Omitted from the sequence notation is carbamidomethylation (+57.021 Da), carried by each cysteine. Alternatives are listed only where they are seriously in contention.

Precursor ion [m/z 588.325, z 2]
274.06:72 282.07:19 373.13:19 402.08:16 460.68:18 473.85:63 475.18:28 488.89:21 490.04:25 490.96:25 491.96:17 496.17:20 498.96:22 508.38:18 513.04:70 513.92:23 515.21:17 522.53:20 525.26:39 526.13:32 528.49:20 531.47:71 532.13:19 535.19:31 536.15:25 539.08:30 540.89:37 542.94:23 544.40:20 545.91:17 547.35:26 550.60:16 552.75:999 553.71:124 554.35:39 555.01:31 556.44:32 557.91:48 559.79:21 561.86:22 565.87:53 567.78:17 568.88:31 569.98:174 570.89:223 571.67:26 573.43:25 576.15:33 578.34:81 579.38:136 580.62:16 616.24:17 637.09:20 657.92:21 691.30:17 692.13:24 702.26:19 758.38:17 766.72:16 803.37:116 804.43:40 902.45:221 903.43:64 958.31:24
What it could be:
- LCVTSNVALAK 0.98
PTMs: only the fixed ones | Calculated mass: 1174.6380 Da | Explained intensity: 18% | Bond coverage: 3 of 10 | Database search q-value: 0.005 | Stretches of unproven order: L1-C2, T4-L9, A10-K11
Fragment annotation:
274.06 72 b2
282.07 19 unassigned
373.13 19 unassigned
402.08 16 unassigned
460.68 18 unassigned
473.85 63 unassigned
475.18 28 unassigned
488.89 21 unassigned
490.04 25 unassigned
490.96 25 unassigned
491.96 17 unassigned
496.17 20 unassigned
498.96 22 unassigned
508.38 18 unassigned
513.04 70 unassigned
513.92 23 unassigned
515.21 17 unassigned
522.53 20 unassigned
525.26 39 unassigned
526.13 32 unassigned
528.49 20 unassigned
531.47 71 unassigned
532.13 19 unassigned
535.19 31 unassigned
536.15 25 unassigned
539.08 30 unassigned
540.89 37 unassigned
542.94 23 unassigned
544.40 20 unassigned
545.91 17 unassigned
547.35 26 unassigned
550.60 16 unassigned
552.75 999 unassigned
553.71 124 unassigned
554.35 39 unassigned
555.01 31 unassigned
556.44 32 unassigned
557.91 48 unassigned
559.79 21 unassigned
561.86 22 unassigned
565.87 53 unassigned
567.78 17 unassigned
568.88 31 unassigned
569.98 174 unassigned
570.89 223 unassigned
571.67 26 unassigned
573.43 25 unassigned
576.15 33 unassigned
578.34 81 unassigned
579.38 136 precursor-18^2+
580.62 16 unassigned
616.24 17 unassigned
637.09 20 unassigned
657.92 21 unassigned
691.30 17 unassigned
692.13 24 unassigned
702.26 19 unassigned
758.38 17 unassigned
766.72 16 unassigned
803.37 116 y8
804.43 40 y8 M+1
902.45 221 y9
903.43 64 y9 M+1
958.31 24 b9

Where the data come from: Sample: Pieris rapae rapae. The sample: health: wild-caught adult male. The proteins were cleaved with trypsin. Acquisition: CID on Orbitrap Fusion Lumos. Fragments were measured at unit resolution, so match them within 0.5 m/z.